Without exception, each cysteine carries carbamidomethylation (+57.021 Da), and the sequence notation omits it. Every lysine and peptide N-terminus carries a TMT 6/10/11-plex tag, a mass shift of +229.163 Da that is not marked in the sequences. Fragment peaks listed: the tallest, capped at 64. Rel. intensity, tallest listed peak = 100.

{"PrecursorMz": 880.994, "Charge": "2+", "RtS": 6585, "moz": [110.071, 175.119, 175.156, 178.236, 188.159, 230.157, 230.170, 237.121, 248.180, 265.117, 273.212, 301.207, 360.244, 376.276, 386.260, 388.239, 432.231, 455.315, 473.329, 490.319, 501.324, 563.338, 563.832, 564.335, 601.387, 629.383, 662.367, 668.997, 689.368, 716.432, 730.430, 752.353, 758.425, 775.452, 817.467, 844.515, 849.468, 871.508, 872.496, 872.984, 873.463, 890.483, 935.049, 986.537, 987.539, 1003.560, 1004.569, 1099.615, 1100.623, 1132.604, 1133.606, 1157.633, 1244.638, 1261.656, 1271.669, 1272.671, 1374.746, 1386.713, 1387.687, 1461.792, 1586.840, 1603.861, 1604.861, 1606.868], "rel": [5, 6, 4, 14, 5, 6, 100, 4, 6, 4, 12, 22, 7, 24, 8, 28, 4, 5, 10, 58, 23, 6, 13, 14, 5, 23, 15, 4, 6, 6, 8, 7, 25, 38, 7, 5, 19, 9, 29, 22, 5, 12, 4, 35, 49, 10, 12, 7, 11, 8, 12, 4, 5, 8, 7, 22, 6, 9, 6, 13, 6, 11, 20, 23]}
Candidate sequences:
* ASLQELDLGDNK [99%]
Elemental formula: C70[13C]8H131N17[15N]2O26; Calculated monoisotopic mass: 1759.9722 Da; Matched intensity: 54%; Cleavages seen: 10 of 11; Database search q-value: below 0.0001; Protein match: Ribonuclease inhibitor (RNH1, A0ABI7W5Q9); Position in protein: 265-276; Protein's organism: Felis catus; Order not shown by the fragments: G9-D10
Identified fragments: cleaved tag = 230.170; a1 = 273.212; b1 = 301.207; a2 = 360.244; y1 = 376.276; b2 = 388.239; a3 = 473.329; y2 = 490.319; b3 = 501.324; a4 = 601.387; b4 = 629.383; y4 = 662.367; a5 = 730.430; b5 = 758.425; y5 = 775.452; b6 = 871.508; y6 = 890.483; b7 = 986.537; y7 = 1003.560; y7 M+1 = 1004.569; b8 = 1099.615; y8 = 1132.604; b10 = 1271.669

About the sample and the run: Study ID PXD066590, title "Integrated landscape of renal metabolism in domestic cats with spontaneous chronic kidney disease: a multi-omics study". Derived from Felis catus. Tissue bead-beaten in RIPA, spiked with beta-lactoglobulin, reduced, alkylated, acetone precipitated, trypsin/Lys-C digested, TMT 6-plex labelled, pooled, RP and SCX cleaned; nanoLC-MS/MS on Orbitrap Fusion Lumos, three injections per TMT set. The digestion used trypsin. Instrument of acquisition: Orbitrap Fusion Lumos.